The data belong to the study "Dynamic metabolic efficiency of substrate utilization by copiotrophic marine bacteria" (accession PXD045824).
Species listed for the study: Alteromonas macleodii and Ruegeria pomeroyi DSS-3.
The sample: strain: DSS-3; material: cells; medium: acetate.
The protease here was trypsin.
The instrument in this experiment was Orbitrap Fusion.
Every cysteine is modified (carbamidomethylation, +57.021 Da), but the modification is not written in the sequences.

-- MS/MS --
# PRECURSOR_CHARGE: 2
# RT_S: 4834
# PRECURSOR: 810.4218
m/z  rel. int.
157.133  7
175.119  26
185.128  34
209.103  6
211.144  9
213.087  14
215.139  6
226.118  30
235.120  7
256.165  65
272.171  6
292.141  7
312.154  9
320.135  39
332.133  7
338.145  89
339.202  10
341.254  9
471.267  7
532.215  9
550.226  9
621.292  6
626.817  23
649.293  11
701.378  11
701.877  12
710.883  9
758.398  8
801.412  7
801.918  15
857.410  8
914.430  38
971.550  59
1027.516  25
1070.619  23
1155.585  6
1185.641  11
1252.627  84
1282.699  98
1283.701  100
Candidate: EAHPDVPIVTASLDR
Confidence: 0.90
Molecular formula: C70H114N20O24; Calculated monoisotopic mass: 1618.8315 Da; Mass error: -1.5 ppm; Explained intensity: 57%; Backbone bonds with an ion: 5 of 14; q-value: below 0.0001; Residues whose order the peaks leave open: E1-H3, P7-D14
Fragment annotation:
175.119 → y1
209.103 → int(AH)
211.144 → int(PI)
213.087 → int(PD)
235.120 → int(HP)
312.154 → int(PDV)
320.135 → b3-18
338.145 → b3
532.215 → b5-18
550.226 → b5
649.293 → b6
701.378 → y13-18^2
701.877 → y13-18^2 isotope
801.412 → p-18^2
971.550 → y9
1070.619 → y10
1185.641 → y11
1282.699 → y12
1283.701 → y12 isotope
Probable second peptide in the scan: IAALPQIGGAEEGAAPR, charge 2, m/z 810.94; its peaks: b2 185.128, b3 256.165, y2 272.171, y5 471.267, y9 857.410, y10 914.430, y11 1027.516, y13 1252.627